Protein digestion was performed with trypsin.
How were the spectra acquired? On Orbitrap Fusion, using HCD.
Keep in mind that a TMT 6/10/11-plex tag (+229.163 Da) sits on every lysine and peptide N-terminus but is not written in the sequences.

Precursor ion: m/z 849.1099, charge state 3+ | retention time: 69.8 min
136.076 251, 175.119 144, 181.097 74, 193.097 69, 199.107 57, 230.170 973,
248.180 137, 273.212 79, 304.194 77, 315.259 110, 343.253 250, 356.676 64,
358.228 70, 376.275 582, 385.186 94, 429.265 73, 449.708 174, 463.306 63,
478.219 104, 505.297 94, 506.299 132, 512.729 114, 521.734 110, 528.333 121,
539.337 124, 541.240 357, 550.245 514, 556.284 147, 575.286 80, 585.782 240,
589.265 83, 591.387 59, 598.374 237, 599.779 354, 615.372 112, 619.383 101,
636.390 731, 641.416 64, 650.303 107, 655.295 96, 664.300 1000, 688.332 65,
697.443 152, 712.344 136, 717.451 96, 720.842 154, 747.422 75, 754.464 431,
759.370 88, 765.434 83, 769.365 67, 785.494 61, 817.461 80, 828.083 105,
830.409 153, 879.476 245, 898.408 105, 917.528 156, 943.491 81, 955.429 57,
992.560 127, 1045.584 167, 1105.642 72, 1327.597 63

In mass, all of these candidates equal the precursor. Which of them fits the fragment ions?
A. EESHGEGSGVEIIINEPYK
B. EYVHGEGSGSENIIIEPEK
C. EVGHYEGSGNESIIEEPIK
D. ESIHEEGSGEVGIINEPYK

The answer is EESHGEGSGVEIIINEPYK, option A. Matched b and y ions by option: 22 for A, 1 for B, 2 for C and 8 for D.

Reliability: 99%
Fragment ions:
136.08 → immonium Y
230.17 → cleaved tag
356.68 → b4(2+)
376.28 → y1
385.19 → b5(2+)
449.71 → b6(2+)
478.22 → b7(2+)
512.73 → b8-H2O(2+)
521.73 → b8(2+)
539.34 → y2
541.24 → b9-H2O(2+)
550.25 → b9(2+)
575.29 → b3
599.78 → b10(2+)
636.39 → y3
655.30 → b11-H2O(2+)
664.30 → b11(2+)
712.34 → b4
720.84 → b12(2+)
747.42 → y4-H2O
765.43 → y4
769.37 → b5
879.48 → y5
898.41 → b6
955.43 → b7
992.56 → y6
1105.64 → y7
1327.60 → b11